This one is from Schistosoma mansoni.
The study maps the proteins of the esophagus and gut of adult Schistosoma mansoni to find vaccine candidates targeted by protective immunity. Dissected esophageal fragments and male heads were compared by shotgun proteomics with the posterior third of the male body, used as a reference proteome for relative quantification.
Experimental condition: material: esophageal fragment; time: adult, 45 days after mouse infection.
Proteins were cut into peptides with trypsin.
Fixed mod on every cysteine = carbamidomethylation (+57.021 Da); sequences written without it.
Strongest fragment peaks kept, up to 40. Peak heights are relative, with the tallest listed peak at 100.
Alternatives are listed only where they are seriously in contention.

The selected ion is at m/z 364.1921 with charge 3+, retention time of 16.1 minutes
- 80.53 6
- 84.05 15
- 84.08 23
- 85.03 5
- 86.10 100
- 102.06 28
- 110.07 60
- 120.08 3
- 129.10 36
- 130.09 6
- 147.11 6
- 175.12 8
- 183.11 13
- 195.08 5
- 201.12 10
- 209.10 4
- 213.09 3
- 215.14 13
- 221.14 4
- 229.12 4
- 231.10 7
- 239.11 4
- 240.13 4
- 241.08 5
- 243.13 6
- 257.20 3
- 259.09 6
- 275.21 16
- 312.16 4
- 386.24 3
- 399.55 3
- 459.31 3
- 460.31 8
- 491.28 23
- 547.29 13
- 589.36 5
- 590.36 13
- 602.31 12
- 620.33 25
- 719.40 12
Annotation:
147.11  y(1)
275.21  y(2)
491.28  y(4)
620.33  y(5)
719.40  y(6)
243.13  b(2)
129.10  y(1)-H2O
130.09  y(1)-NH3
257.20  y(2)-H2O
386.24  y(3)-H2O
602.31  y(5)-H2O
215.14  a(2)
201.12  EV-CO internal
229.12  EV internal
231.10  EE-CO internal
241.08  EE-H2O internal
259.09  EE internal
84.05  imm E-H2O
84.08  imm K-NH3
86.10  imm L/I
102.06  imm E
Candidates, best first:
* LEEVESEKK 0.99
Chemical formula: C46H79N11O19 | Calculated mass: 1089.5554 Da | Precursor mass error: -0.8 ppm | Share of listed intensity explained: 68% | Bonds covered: 6 of 8 | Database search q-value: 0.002 | Protein: Spectrin alpha chain (A0A5K4F8H0) | Observed mass: 1089.554 Da